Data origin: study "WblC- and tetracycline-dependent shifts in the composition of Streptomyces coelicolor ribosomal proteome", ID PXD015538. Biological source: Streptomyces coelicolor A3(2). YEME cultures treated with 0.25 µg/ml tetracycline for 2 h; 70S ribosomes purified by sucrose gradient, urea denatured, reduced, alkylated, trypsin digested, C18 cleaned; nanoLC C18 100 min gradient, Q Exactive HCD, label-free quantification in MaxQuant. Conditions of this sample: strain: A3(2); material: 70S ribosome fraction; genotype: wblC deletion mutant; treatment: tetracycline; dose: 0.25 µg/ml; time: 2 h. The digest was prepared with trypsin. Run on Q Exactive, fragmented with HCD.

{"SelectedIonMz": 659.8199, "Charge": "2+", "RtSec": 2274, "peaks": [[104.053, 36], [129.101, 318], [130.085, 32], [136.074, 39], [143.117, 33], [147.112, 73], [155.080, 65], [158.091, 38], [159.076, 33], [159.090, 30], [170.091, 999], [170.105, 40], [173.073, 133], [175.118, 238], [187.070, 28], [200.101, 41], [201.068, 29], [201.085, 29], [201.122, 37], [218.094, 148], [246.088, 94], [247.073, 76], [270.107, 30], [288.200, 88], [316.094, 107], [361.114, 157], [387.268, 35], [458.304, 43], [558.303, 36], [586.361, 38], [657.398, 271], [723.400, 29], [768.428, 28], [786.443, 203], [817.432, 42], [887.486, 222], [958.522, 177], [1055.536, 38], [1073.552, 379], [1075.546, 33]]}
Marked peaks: 104.053: imm M | 158.091: y(1)-NH3 | 159.076: internal-DA-CO | 175.118: y(1) | 187.070: internal-DA | 200.101: internal-AQ | 201.085: internal-EA | 218.094: a(2) | 246.088: b(2) | 247.073: internal-MD | 288.200: y(2) | 361.114: b(3) | 387.268: y(3) | 458.304: y(4) | 586.361: y(5) | 657.398: y(6) | 768.428: y(7)-H2O | 786.443: y(7) | 887.486: y(8) | 958.522: y(9) | 1055.536: y(10)-H2O | 1073.552: y(10)
Best candidate: (cam)-GMDATEAQAVLR (45%) or GM(cam)DATEAQAVLR (30%) or something unlisted (25%)
The site of the modification is ambiguous.